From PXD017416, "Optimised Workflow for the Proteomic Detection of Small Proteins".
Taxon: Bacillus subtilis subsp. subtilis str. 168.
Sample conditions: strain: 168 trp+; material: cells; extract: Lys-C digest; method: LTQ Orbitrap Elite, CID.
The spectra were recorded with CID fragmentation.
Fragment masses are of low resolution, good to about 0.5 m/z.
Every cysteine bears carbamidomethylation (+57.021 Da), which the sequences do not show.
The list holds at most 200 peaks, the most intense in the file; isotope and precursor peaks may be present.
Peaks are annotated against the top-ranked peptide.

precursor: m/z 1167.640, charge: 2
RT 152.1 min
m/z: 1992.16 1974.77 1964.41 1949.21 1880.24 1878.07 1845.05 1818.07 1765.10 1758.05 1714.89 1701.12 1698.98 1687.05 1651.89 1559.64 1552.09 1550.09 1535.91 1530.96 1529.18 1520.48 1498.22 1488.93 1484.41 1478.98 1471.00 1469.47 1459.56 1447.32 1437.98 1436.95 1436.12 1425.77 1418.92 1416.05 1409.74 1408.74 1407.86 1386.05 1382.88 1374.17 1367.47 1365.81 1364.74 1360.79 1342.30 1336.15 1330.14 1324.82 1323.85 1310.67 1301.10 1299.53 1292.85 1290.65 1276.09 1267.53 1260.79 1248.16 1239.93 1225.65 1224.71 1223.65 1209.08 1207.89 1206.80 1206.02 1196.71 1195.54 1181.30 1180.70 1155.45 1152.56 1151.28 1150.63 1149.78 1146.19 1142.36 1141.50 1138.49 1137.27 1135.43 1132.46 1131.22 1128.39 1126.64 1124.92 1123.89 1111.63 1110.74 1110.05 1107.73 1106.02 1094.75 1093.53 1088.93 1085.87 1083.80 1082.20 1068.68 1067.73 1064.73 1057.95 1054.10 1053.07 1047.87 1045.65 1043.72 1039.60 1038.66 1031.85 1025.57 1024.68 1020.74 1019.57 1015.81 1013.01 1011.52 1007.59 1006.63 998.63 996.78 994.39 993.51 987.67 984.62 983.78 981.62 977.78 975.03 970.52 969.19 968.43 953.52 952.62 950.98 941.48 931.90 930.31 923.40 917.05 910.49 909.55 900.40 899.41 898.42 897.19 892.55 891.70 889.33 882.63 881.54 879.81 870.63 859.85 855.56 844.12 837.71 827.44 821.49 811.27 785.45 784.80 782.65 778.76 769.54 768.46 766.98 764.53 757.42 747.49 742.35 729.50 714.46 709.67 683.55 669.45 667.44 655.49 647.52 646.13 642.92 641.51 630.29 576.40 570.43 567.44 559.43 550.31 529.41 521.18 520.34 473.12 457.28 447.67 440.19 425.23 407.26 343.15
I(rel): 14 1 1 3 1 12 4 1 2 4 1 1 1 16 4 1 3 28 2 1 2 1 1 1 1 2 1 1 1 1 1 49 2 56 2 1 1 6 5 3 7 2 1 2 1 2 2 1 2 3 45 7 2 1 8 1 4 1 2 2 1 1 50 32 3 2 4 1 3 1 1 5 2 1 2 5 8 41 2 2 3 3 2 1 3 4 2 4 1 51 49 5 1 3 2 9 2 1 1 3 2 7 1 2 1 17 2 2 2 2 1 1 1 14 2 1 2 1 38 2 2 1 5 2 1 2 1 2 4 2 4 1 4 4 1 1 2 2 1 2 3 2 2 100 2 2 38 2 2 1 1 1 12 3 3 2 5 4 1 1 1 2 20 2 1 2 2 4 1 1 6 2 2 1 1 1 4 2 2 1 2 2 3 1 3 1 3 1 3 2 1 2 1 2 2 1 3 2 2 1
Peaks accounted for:
570.43 → y5
683.55 → y6 +L
909.55 → y8 +PE
1024.68 → y9 +D
1111.63 → y10 +S
1224.71 → y11 +L
1323.85 → y12 +V
1436.95 → y13 +L
1550.09 → y14 +L
1687.05 → y15 +H
844.12 → y15^2
1758.05 → y16 +A
1845.05 → y17 +S
1992.16 → y18 +F
1053.07 → y19^2 +I
785.45 → b7
898.42 → b8 +L
1011.52 → b9 +L
1223.65 → b11 +VL
1310.67 → b12 +S
1425.77 → b13 +D
1651.89 → b15 +PE
1878.07 → b17 +LL
1006.63 → y9-H2O
1418.92 → y13-H2O
559.43 → b5-H2O
630.29 → b6-H2O
881.54 → b8-NH3
1292.85 → b12-H2O
1407.86 → b13-H2O
757.42 → a7
1093.53 → y10-H2O or b10-NH3
1110.74 → b10 or y20^2
882.63 → b8-NH3 13C
899.41 → b8 13C
910.49 → y8 13C
1025.57 → y9 13C
1225.65 → y11 13C
1324.82 → y12 13C
1437.98 → y13 13C
Best hit: (+43.01)-ADIFSAHLLVLSDPELLNPVK
Estimated confidence: tentative